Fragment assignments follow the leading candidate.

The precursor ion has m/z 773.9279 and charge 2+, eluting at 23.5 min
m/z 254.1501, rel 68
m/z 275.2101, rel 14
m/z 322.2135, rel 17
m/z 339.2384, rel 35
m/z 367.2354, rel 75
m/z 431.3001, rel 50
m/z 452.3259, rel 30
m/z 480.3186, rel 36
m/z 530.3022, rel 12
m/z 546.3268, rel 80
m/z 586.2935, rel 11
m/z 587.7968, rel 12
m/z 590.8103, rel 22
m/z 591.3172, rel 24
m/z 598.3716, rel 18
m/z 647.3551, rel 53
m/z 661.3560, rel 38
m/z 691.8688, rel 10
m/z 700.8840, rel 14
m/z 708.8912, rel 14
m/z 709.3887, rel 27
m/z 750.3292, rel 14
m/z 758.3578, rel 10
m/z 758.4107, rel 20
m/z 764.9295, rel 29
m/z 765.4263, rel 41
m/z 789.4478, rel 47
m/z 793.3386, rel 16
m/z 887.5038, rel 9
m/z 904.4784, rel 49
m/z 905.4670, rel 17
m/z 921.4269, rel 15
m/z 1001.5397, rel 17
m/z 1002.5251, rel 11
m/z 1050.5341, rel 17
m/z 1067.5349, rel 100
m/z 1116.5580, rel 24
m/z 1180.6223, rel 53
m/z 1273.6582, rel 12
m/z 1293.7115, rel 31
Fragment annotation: [(254.1501, "b3"), (275.2101, "y2"), (339.2384, "a4"), (367.2354, "b4"), (431.3001, "y4"), (452.3259, "a5"), (480.3186, "b5"), (546.3268, "y5"), (590.8103, "y10^2+"), (591.3172, "y10^2+ M+1"), (647.3551, "y11^2+"), (661.3560, "y6"), (691.8688, "b13-18^2+"), (700.8840, "b13^2+"), (758.4107, "b7"), (764.9295, "parent-18^2+"), (765.4263, "parent-17^2+"), (789.4478, "y7"), (904.4784, "y8"), (1001.5397, "b9"), (1067.5349, "y9"), (1116.5580, "b10"), (1180.6223, "y10"), (1293.7115, "y11")]
Call: GPVIIYDKDN(deam)GVKK (0.99)
Mods: deamidation on N10 | Elemental formula: C70H115N17O22 | Calculated monoisotopic mass: 1545.8403 Da | Precursor error: +0.6 ppm | Matched intensity: 81% | Observed mass: 1545.841 Da | Order taken from the database: G1-V3, G11-V12

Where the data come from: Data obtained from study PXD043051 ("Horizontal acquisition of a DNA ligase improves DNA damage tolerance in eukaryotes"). The sample material stems from Adineta vaga. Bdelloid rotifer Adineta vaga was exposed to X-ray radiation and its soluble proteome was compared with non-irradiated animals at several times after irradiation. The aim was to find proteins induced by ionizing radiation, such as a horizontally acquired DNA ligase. Digestion protease: trypsin. MS/MS acquired on timsTOF Pro.